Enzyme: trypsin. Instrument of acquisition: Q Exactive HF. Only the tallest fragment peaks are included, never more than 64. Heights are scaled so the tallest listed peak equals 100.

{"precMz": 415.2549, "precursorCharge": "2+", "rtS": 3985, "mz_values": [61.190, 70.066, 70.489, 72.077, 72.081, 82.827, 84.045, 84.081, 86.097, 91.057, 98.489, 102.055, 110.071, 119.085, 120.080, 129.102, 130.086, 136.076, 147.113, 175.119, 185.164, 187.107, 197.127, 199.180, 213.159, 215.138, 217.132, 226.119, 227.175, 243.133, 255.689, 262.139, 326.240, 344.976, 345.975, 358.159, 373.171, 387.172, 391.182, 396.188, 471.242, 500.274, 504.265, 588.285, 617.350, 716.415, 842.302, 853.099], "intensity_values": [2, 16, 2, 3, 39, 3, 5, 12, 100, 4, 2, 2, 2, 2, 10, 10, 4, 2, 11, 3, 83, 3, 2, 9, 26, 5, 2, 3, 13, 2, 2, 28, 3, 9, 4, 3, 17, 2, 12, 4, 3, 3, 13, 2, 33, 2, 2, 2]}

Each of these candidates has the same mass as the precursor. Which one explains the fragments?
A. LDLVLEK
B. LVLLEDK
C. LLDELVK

It's B: LVLLEDK. Number of matched b and y ions: 2 for A, 8 for B and 4 for C.

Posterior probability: 99%
Annotation: [(86.10, "imm L/I"), (185.16, "a2"), (72.08, "imm V"), (617.35, "y5"), (262.14, "y2"), (213.16, "b2"), (373.17, "y3-H2O"), (504.27, "y4"), (227.18, "internal LL"), (391.18, "y3"), (84.08, "imm K-NH3"), (147.11, "y1"), (129.10, "y1-H2O"), (199.18, "internal LL-CO"), (215.14, "internal LE-CO"), (84.05, "imm E-H2O"), (130.09, "y1-NH3"), (358.16, "internal LED"), (471.24, "internal LLED"), (326.24, "b3"), (716.42, "y6"), (243.13, "internal LE"), (102.06, "imm E")]